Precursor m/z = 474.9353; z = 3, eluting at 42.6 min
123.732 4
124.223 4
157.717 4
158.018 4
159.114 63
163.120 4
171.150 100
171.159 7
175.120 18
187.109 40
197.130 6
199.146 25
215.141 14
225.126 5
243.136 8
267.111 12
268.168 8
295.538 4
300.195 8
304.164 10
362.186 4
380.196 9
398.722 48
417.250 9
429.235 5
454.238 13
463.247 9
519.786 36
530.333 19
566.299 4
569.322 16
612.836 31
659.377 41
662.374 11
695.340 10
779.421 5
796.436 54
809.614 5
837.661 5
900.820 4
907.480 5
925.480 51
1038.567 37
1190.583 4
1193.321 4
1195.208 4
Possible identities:
* VVSVLEHELIER: 99%
Matched intensity: 89%
Bond coverage: 11 of 11
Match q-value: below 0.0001
Protein match: Cullin-3 isoform X1 (LOC113501076, A0A7E5WCJ2)
Position in protein: 260-271
Protein's organism: Trichoplusia ni
Order not fixed by the main ion series: none
Fragment ions: 175.120 y1, 304.164 y2, 417.250 y3, 530.333 y4, 659.377 y5, 796.436 y6, 398.722 y6(2+), 925.480 y7, 463.247 y7(2+), 1038.567 y8, 519.786 y8(2+), 569.322 y9(2+), 612.836 y10(2+), 662.374 y11(2+), 199.146 b2, 454.238 y7-H2O(2+), 268.168 b3-H2O, 171.150 a2, 159.114 internal-VS-CO, 187.109 internal-VS, 215.141 internal-LE-CO, 225.126 internal-LE-H2O, 243.136 internal-LE, 267.111 internal-EH, 300.195 internal-SVL, 362.186 internal-LEH-H2O, 380.196 internal-LEH, 429.235 internal-SVLE

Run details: The sample was prepared from Trichoplusia ni. Sample conditions: strain: High Five cells; material: purified recombinant human UBR4/KCMF1/CALM1 complex with copurified insect proteins; extract: HisTrap affinity and size-exclusion purification. The protease used was trypsin. MS2 spectra: HCD, acquired on Orbitrap Exploris 480.